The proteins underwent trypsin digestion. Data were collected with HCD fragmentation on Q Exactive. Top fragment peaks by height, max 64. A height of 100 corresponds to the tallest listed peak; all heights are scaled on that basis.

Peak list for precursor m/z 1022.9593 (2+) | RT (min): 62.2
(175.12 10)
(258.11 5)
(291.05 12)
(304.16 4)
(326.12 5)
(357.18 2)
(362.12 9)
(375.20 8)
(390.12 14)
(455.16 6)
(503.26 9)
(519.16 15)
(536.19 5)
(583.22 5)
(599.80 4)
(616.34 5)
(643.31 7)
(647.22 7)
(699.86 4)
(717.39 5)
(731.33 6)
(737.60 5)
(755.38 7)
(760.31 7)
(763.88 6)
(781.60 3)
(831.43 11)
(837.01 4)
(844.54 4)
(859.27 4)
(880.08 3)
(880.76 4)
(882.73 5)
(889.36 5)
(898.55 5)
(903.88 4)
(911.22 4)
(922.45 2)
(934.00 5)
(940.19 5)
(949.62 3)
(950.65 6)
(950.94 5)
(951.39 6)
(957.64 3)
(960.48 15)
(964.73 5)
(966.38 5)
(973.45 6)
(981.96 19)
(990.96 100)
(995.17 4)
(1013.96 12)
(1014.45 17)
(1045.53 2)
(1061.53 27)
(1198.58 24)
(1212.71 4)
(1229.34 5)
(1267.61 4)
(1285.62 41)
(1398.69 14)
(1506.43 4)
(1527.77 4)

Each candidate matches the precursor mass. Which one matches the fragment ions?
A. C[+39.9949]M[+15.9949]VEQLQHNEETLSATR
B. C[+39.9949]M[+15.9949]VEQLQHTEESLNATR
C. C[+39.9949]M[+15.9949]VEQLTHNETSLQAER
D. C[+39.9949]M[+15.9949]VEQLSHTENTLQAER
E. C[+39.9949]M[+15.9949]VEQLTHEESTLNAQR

Answer: D
Matched b and y ions: 11 for A, 11 for B, 15 for C, 21 for D and 11 for E.

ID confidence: very likely, 90%
Labelled peaks:
y1	175.12
int(EQ)	258.11
b2	291.05
y2	304.16
b3-CH4SO	326.12
int(VEQ)	357.18
a3	362.12
y3	375.20
b3	390.12
b4-CH4SO	455.16
y4	503.26
b4	519.16
b5-CH4SO	583.22
y10 2+	599.80
y5	616.34
y11 2+	643.31
b5	647.22
y12 2+	699.86
y6	717.39
b6	760.31
y13 2+	763.88
y7	831.43
y8	960.48
b8-H2O	966.38
p-CH4SO 2+	990.96
p-H2O 2+	1013.96
p-NH3 2+	1014.45
y9	1061.53
y10	1198.58
y11-H2O	1267.61
y11	1285.62
y12	1398.69